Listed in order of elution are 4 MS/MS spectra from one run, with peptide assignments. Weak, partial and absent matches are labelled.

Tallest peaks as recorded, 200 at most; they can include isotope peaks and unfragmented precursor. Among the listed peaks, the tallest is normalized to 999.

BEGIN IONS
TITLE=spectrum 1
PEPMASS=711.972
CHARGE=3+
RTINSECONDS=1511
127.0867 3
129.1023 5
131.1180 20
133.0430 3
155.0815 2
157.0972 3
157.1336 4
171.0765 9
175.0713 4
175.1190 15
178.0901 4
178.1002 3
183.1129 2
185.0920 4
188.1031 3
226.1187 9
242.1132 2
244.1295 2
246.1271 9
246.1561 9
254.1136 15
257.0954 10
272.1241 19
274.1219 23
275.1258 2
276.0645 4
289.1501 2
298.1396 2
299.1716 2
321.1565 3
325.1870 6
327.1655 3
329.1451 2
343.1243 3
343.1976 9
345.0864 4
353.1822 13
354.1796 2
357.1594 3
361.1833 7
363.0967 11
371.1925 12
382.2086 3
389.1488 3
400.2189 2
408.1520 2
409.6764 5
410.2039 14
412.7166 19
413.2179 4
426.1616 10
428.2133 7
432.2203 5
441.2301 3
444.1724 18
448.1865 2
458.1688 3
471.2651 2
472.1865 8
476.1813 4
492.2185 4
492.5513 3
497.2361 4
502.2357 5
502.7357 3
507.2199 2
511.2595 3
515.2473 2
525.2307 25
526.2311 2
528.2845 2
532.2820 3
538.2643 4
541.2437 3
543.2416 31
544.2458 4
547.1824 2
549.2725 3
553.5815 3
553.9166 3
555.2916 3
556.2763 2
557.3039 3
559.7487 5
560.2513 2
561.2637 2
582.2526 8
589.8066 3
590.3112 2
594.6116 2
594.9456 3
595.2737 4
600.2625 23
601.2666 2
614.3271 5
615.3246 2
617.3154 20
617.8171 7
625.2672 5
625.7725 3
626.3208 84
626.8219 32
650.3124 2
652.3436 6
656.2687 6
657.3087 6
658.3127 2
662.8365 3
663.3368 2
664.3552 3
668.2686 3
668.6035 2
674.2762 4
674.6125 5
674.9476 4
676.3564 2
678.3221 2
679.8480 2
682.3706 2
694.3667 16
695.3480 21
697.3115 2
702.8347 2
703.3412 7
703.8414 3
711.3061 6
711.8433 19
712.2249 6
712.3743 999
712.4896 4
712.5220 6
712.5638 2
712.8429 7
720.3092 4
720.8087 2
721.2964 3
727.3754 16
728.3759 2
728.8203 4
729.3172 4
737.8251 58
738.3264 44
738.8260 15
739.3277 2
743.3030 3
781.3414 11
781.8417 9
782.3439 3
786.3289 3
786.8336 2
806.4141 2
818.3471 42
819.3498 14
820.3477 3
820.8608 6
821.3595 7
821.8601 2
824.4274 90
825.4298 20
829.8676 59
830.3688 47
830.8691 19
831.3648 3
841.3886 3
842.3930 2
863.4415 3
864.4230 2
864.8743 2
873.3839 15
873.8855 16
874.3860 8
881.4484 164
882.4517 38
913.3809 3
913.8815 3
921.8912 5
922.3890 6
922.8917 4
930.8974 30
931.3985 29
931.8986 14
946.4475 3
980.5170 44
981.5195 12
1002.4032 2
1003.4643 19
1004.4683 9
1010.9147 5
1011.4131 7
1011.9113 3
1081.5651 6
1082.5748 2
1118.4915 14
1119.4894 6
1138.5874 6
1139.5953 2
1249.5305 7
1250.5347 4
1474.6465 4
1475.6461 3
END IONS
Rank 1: LC[Carbamidomethyl]N[Deamidated]SPSPQMN[Deamidated]GKPC[Carbamidomethyl]EGEAR 99%
Modifications: carbamidomethylation on C2, deamidation on N3, deamidation on N10 and carbamidomethylation on C14 | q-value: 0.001 | From protein: Thrombospondin-1 (THBS1, P07996) | Protein's organism: Homo sapiens | Neutral mass: 2132.894 Da
Explained peaks: y15^2 (829.8676) | y13^2 (737.8251) | y15^2 iso1 (830.3688) | y13^2 iso1 (738.3264) | y7 (818.3471) | y17^2 (930.8974) | y17^2 iso1 (931.3985) | b2 (274.1219) | y9 (1003.4643) | y15^2 iso2 (830.8691) | int SPS (272.1241) | y16^2 iso1 (873.8855) | int SPS-H2O (254.1136) | y13^2 iso2 (738.8260) | y16^2 (873.3839) | y1 (175.1190) | y10 (1118.4915) | int PSPQ (410.2039) | y7 iso1 (819.3498) | y17^2 iso2 (931.8986) | int C[Carbamidomethyl]N[Deamidated]S (363.0967) | y14^2 (781.3414) | a2 (246.1271) | y2 (246.1561) | y14^2 iso1 (781.8417) | y9 iso1 (1004.4683) | int PQMN[Deamidated] (472.1865) | y16^2 iso2 (874.3860) | y11 (1249.5305) | y15-NH3^2 (821.3595) | y18^2 iso1 (1011.4131) | y17-NH3^2 (922.3890) | int PSPQMN[Deamidated] (656.2687) | y15-H2O^2 (820.8608) | y10 iso1 (1119.4894) | y9^2 (502.2357) | y4 (432.2203) | y18^3 iso1 (674.6125) | y7^2 (409.6764) | y18^2 (1010.9147) | y11^2 (625.2672) | y10^2 (559.7487) | y17-H2O^2 (921.8912) | int C[Carbamidomethyl]N[Deamidated]S-H2O (345.0864) | b4 (476.1813) | y13-H2O^2 (728.8203) | y13 (1474.6465) | y18^3 (674.2762) | y13-H2O^2 iso1 (729.3172) | y11 iso1 (1250.5347) | y18^3 iso2 (674.9476) | y17-NH3^2 iso1 (922.8917) | y7 iso2 (820.3477) | y18^2 iso2 (1011.9113) | y14^2 iso2 (782.3439) | y15^2 iso3 (831.3648) | C(cam) immonium (133.0430) | y3^2 (188.1031) | y9^2 iso1 (502.7357) | b3 (389.1488) | int PSPQM (541.2437) | int PQM (357.1594) | y6 (721.2964) | y8 (946.4475) | y13 iso1 (1475.6461) | y11^2 iso1 (625.7725) | b4-H2O (458.1688) | y15-NH3^2 iso1 (821.8601) | y13^2 iso3 (739.3277) | y5 (561.2637) | b2 iso1 (275.1258) | a4 (448.1865) | y16-NH3^2 (864.8743) | y18-NH3^2 (1002.4032) | y10^2 iso1 (560.2513)

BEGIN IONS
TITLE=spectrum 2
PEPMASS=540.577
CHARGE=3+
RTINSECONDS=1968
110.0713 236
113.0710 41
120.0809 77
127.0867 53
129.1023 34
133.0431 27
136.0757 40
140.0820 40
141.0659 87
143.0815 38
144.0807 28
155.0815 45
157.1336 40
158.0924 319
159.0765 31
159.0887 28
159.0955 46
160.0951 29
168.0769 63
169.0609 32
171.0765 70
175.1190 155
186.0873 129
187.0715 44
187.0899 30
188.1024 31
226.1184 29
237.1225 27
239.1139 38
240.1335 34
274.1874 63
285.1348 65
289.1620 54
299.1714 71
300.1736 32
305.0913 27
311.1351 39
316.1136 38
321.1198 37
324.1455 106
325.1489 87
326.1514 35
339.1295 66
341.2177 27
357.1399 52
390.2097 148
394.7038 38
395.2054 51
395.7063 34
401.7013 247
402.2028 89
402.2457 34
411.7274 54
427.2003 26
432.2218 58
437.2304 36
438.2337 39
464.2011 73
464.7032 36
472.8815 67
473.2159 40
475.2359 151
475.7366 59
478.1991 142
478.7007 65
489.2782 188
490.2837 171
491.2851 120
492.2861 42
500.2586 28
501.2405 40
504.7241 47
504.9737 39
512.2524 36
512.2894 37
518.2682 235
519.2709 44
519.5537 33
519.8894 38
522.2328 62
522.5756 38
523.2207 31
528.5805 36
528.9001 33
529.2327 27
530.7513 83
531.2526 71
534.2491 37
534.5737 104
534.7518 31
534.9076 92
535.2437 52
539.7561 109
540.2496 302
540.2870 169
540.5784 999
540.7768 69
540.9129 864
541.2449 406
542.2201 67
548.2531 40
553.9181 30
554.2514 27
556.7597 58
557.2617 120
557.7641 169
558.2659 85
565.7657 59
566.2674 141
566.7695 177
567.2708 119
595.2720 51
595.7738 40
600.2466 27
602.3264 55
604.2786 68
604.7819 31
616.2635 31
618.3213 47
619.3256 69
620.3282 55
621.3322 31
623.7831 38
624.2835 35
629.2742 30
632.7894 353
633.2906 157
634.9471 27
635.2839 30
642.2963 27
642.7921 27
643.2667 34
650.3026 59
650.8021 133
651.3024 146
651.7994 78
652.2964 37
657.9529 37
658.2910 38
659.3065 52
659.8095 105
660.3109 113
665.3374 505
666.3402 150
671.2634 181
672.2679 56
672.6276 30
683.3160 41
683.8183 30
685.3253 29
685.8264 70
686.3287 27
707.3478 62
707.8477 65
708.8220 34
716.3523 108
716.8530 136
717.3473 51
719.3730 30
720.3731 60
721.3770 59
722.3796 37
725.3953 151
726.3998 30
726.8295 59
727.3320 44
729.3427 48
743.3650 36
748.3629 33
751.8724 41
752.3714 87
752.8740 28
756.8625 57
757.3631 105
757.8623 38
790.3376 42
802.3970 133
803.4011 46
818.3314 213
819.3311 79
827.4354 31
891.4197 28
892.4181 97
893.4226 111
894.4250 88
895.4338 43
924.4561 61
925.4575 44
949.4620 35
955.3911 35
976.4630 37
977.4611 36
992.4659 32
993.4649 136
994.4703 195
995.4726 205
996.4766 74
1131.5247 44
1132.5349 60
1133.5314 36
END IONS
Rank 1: QGS[Dehydrated]TGEEFHFQTGGR 45%; QGSTGEE[Dehydrated]FHFQTGGR 30%; QGST[Dehydrated]GEEFHFQTGGR 10%
From protein: Fibroblast growth factor-binding protein 2 (FGFBP2, Q9BYJ0) | Protein's organism: Homo sapiens | Neutral mass: 1618.709 Da
Explained peaks (top candidate): prec^3 (540.5784) | prec^3 iso1 (540.9129) | y6 (665.3374) | prec^3 iso2 (541.2449) | y11^2 (632.7894) | a2 (158.0924) | y7^2 (401.7013) | H immonium (110.0713) | y5 (518.2682) | b8 (818.3314) | b7 (671.2634) | y11^2 iso1 (633.2906) | y1 (175.1190) | y8^2 (475.2359) | y6 iso1 (666.3402) | y4 (390.2097) | b9^2 (478.1991) | y7 (802.3970) | b2 (186.0873) | prec-H2O^3 (534.5737) | prec-H2O^3 iso1 (534.9076) | y7^2 iso1 (402.2028) | int TG-H2O (141.0659) | y9-H2O^2 (530.7513) | b8 iso1 (819.3311) | F immonium (120.0809) | y9-H2O^2 iso1 (531.2526) | int S[Dehydrated]T (171.0765) | y10^2 (604.2786) | b6 (542.2201) | b4-NH3 (339.1295) | b9^2 iso1 (478.7007) | int FH (285.1348) | b2-H2O (168.0769) | y8^2 iso1 (475.7366) | b7 iso1 (672.2679) | y3 (289.1620) | int S[Dehydrated]TGE (357.1399) | prec-H2O^3 iso2 (535.2437) | y10-H2O^2 (595.2720) | y7 iso1 (803.4011) | a2 iso1 (159.0955) | int GE (187.0715) | y5 iso1 (519.2709) | a8 (790.3376) | y12^2 (683.3160) | y10-H2O^2 iso1 (595.7738) | y5-NH3 (501.2405) | y11-H2O^2 (623.7831) | int GEE (316.1136) | int S[Dehydrated]T-CO (143.0815) | b9 (955.3911) | y11-H2O^2 iso1 (624.2835) | y8 (949.4620) | y13-H2O^2 (708.8220) | a7 (643.2667) | b2-NH3 (169.0609) | y10^2 iso1 (604.7819) | int TG (159.0765) | y12^2 iso1 (683.8183) | b2 iso1 (187.0899) | y5-H2O (500.2586)

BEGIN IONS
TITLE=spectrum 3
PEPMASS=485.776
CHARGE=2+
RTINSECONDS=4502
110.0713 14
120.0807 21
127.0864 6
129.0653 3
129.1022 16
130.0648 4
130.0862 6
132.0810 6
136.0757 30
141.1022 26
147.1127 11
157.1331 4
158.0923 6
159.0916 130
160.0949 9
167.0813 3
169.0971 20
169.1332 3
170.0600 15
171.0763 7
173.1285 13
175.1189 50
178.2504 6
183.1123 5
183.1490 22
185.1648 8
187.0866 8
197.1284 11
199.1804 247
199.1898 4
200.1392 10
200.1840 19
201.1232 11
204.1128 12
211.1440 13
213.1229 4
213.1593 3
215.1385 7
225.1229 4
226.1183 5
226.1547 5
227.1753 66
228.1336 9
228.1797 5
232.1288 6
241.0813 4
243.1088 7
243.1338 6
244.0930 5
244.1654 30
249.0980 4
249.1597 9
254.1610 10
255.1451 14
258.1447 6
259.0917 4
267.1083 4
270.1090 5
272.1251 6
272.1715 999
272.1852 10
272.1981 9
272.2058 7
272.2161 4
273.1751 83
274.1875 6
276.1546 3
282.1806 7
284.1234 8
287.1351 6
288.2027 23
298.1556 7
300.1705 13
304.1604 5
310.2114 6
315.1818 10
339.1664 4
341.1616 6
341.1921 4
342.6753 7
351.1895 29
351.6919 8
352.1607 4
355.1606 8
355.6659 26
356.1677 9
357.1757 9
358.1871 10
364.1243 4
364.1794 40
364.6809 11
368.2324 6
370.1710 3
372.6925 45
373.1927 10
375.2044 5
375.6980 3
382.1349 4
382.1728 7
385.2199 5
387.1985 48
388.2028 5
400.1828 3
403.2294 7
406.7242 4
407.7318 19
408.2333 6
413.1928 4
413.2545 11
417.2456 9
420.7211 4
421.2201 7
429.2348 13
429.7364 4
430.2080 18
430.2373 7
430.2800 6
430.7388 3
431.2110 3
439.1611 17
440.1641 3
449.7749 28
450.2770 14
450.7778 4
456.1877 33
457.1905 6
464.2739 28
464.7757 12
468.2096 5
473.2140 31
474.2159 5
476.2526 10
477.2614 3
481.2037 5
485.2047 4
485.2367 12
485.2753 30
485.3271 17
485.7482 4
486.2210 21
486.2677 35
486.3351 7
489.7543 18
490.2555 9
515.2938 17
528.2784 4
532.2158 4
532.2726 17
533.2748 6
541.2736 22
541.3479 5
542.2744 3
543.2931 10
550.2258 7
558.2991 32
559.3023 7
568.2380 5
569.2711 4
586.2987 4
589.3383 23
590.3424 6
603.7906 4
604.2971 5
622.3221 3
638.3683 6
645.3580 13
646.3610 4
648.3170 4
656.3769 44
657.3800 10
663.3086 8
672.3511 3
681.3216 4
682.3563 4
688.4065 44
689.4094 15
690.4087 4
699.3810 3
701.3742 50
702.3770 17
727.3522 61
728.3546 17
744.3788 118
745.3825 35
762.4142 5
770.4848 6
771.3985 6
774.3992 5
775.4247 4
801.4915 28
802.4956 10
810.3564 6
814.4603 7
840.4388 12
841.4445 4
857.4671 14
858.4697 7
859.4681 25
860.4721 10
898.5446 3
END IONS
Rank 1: LLWK[Carbamyl]DPR 90%
Modifications: carbamylation on K4 | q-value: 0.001 | From protein: Cartilage oligomeric matrix protein (COMP, P49747) | Protein's organism: Homo sapiens | Neutral mass: 969.537 Da
Explained peaks: y2 (272.1715) | a2 (199.1804) | W immonium (159.0916) | y5 (744.3788) | b2 (227.1753) | y5-NH3 (727.3522) | y1 (175.1189) | y3 (387.1985) | y5^2 (372.6925) | y5-NH3^2 (364.1794) | y5 iso1 (745.3825) | y4 (558.2991) | int WK[Carbamyl]D (473.2140) | y4-NH3 (541.2736) | a2 iso1 (200.1840) | y5-NH3 iso1 (728.3546) | y2-NH3 (255.1451) | y6 (857.4671) | int LW (300.1705) | y6^2 (429.2348) | y6-NH3 (840.4388) | y5-NH3^2 iso1 (364.6809) | b3 (413.2545) | int WK[Carbamyl] (358.1871) | y5^2 iso1 (373.1927) | y2-H2O (254.1610) | W immonium iso1 (160.0949) | y6 iso1 (858.4697) | y4 iso1 (559.3023) | y1-NH3 (158.0923) | int K[Carbamyl]D (287.1351) | b2 iso1 (228.1797) | y3 iso1 (388.2028) | int WK[Carbamyl]D iso1 (474.2159) | b5-NH3 (682.3563) | int LWK[Carbamyl]D (586.2987) | y6^2 iso1 (429.7364) | b5-H2O^2 (341.1921) | y6-NH3^2 (420.7211) | y6-NH3 iso1 (841.4445) | y4-NH3 iso1 (542.2744) | b5 (699.3810) | y3-NH3 (370.1710)

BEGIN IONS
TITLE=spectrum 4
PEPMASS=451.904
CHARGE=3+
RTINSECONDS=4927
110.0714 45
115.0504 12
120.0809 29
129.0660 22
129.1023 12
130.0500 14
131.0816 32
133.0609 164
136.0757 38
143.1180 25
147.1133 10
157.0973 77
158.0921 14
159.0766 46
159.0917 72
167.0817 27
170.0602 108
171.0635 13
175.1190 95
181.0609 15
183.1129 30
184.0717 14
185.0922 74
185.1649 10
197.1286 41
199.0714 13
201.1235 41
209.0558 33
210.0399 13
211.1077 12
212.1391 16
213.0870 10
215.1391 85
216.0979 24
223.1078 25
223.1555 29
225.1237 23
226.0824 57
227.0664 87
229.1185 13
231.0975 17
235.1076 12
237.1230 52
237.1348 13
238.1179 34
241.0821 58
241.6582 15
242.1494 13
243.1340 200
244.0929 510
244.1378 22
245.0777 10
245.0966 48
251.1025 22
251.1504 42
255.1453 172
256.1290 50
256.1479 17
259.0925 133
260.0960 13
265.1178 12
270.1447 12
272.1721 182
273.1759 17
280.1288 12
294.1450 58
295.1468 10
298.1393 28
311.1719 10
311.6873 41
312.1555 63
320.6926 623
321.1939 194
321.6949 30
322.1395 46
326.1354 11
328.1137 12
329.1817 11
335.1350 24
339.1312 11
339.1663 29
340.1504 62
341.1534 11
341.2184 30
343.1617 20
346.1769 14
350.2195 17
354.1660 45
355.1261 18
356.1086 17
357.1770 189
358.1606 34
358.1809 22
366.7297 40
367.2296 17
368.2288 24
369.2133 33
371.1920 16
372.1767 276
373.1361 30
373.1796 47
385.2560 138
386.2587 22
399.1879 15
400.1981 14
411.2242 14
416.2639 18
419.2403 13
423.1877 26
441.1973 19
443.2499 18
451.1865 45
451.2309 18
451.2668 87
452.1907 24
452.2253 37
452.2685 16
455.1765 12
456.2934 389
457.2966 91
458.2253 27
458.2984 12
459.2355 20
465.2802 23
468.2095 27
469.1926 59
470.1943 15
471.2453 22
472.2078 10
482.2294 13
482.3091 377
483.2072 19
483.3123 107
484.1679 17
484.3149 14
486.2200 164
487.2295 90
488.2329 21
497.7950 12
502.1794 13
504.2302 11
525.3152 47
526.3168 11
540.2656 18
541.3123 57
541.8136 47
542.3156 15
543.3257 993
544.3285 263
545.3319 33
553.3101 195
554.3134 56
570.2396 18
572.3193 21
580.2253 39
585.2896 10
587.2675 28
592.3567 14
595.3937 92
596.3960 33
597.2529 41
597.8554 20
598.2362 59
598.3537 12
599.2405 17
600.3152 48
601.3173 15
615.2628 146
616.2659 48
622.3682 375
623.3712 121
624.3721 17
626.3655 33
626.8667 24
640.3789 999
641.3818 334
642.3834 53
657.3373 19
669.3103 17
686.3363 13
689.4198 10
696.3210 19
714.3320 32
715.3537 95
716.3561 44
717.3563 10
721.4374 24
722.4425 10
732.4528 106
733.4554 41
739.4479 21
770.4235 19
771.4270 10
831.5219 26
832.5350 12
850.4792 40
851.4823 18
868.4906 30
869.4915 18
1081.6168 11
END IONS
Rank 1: N[Deamidated]QLEEVPSALPR 80%; NQ[Deamidated]LEEVPSALPR 20%
From protein: Prolargin (PRELP, P51888) | Protein's organism: Homo sapiens | Neutral mass: 1352.690 Da
Explained peaks (top candidate): y6 (640.3789) | y5 (543.3257) | y6^2 (320.6926) | b2 (244.0929) | y4 (456.2934) | y6-H2O (622.3682) | y6 iso1 (641.3818) | int LEE (372.1767) | y5 iso1 (544.3285) | int LE (243.1340) | y6^2 iso1 (321.1939) | b3 (357.1770) | y2 (272.1721) | y2-NH3 (255.1453) | b4 (486.2200) | b5 (615.2628) | y3 (385.2560) | int EE (259.0925) | y6-H2O iso1 (623.3712) | y1 (175.1190) | y4 iso1 (457.2966) | b2-NH3 (227.0664) | int LE-CO (215.1391) | int PS-CO (157.0973) | int PS (185.0922) | b3-NH3 (340.1504) | b5-NH3 (598.2362) | b4-NH3 (469.1926) | int EE-H2O (241.0821) | b2-H2O (226.0824) | y6 iso2 (642.3834) | int PSA (256.1290) | b5 iso1 (616.2659) | b2 iso1 (245.0966) | int LEE iso1 (373.1796) | y5-H2O (525.3152) | int SA (159.0766) | int LEE-H2O (354.1660) | int VP (197.1286) | y6-H2O^2 (311.6873) | int EV-CO (201.1235) | b5-H2O (597.2529) | y8-H2O (850.4792) | int PSA-H2O (238.1179) | int EEV (358.1606) | int PSAL (369.2133) | y5 iso2 (545.3319) | int SA-CO (131.0816) | b6 (714.3320) | y8 (868.4906) | y6^2 iso2 (321.6949) | b3-H2O (339.1663) | a5 (587.2675) | b4-H2O (468.2095) | int PS-H2O (167.0817) | a4 (458.2253) | y3-NH3 (368.2288) | y7-H2O (721.4374) | a2 (216.0979) | int LE-H2O (225.1237) | b3 iso1 (358.1809) | y3 iso1 (386.2587) | int LEEV (471.2453) | int LE iso1 (244.1378) | y7 (739.4479) | b6-H2O (696.3210) | y8-H2O iso1 (851.4823) | y8 iso1 (869.4915) | int EE-CO (231.0975) | b5-NH3 iso1 (599.2405) | y2 iso1 (273.1759) | y2-NH3 iso1 (256.1479) | y6-H2O iso2 (624.3721) | int QLE (371.1920) | b4-NH3 iso1 (470.1943) | y1-NH3 (158.0921) | int EV (229.1185) | int QL (242.1494) | a6 (686.3363) | int EE iso1 (260.0960) | y4 iso2 (458.2984) | int EV-H2O (211.1077) | a3 (329.1817) | b3-NH3 iso1 (341.1534) | y5-H2O iso1 (526.3168) | y7-H2O iso1 (722.4425)

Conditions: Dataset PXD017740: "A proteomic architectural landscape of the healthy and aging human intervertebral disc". The sample under study is from Homo sapiens. Recorded for this sample: material: intervertebral disc; extract: 4M guanidine hydrochloride extract, tryptic peptides; fraction: high pH reversed-phase fraction 2. The peptides result from digestion with trypsin. The peptide ions were fragmented by HCD; the mass spectrometer was Orbitrap Fusion Lumos.